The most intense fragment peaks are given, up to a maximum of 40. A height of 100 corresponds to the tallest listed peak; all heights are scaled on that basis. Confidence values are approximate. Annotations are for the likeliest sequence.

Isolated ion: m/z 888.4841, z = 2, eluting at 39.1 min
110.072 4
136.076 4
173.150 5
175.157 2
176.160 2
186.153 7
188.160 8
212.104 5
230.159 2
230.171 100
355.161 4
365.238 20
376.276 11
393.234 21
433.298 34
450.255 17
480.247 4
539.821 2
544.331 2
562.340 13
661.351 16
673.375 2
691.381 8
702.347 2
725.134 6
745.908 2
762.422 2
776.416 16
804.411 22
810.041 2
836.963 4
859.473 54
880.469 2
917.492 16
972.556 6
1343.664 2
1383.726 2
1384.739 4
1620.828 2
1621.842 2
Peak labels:
m/z 376.28: y1 +K(tmt)
m/z 433.30: y2 +G
m/z 562.34: y3 +E
m/z 691.38: y4 +E
m/z 762.42: y5 +A
m/z 859.47: y6 +P
m/z 972.56: y7 +L
m/z 1383.73: y11
m/z 393.23: b1 +(tmt)-Y
m/z 450.26: b2 +G
m/z 661.35: b4 +PN
m/z 804.41: b5 +E(me)
m/z 917.49: b6 +L
m/z 1343.66: b10
m/z 544.33: y3-H2O
m/z 673.38: y4-H2O
m/z 365.24: a1
m/z 776.42: a5
m/z 212.10: int(PN)
m/z 355.16: int(PNE(me))
m/z 136.08: Y immonium
m/z 230.17: whole tag
Peptide: (tmt)-YGPNE(me)LPAEEGK(tmt) (high, 90%)
Modifications: a TMT 6/10/11-plex tag on the N-terminus, methylation on E5 and a TMT 6/10/11-plex tag on K12
Calculated mass: 1774.9507 Da
Mass error: +1.7 ppm
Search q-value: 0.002
Protein's organism: Mus musculus
Neutral mass: 1774.954 Da
Stretches of unproven order: P3-N4

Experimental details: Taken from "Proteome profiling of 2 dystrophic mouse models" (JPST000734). The sample under study is from Mus musculus. Sample details: strain: C57BL/6 background; material: tibialis anterior muscle; health: mixed: healthy and Duchenne muscular dystrophy models; time: 80 weeks of age; multiplexed genotypes: wild type, mdx, mdx52 (3 mice each); fraction: IEF fraction 62. The protein sample was treated with trypsin for digestion. Fragmentation was carried out by HCD, with Q Exactive as the instrument.